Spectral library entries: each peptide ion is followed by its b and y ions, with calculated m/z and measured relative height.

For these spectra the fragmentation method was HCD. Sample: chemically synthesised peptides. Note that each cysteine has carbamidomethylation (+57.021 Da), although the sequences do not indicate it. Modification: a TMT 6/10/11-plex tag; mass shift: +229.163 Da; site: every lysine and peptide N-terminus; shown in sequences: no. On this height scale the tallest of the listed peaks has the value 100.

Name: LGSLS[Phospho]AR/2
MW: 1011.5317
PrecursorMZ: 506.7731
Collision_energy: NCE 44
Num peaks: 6
175.12 100 y(1)
246.16 20 y(2)
343.25 50 b(1)
400.28 21 b(2)
487.31 52 b(3)
600.39 14 b(4)

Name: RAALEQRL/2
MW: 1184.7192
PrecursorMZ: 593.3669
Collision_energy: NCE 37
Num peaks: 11
288.20 6 y(2)
385.74 14 b(5)(2+)
386.27 25 b(1)
416.26 100 y(3)
449.77 11 b(6)(2+)
527.82 67 b(7)(2+)
641.43 11 b(4)
729.43 7 y(6)
770.47 91 b(5)
800.46 35 y(7)
898.53 13 b(6)

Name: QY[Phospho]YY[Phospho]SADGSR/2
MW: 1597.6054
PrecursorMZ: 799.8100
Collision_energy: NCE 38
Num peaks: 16
175.12 25 y(1)
262.15 6 y(2)
319.17 100 y(3)
358.23 24 b(1)
434.20 9 y(4)
505.24 5 y(5)
592.27 4 y(6)
601.26 13 b(2)
764.32 14 b(3)
835.30 4 y(7)
998.36 6 y(8)
1007.35 6 b(4)
1094.38 2 b(5)
1165.42 3 b(6)
1241.39 4 y(9)
1280.45 11 b(7)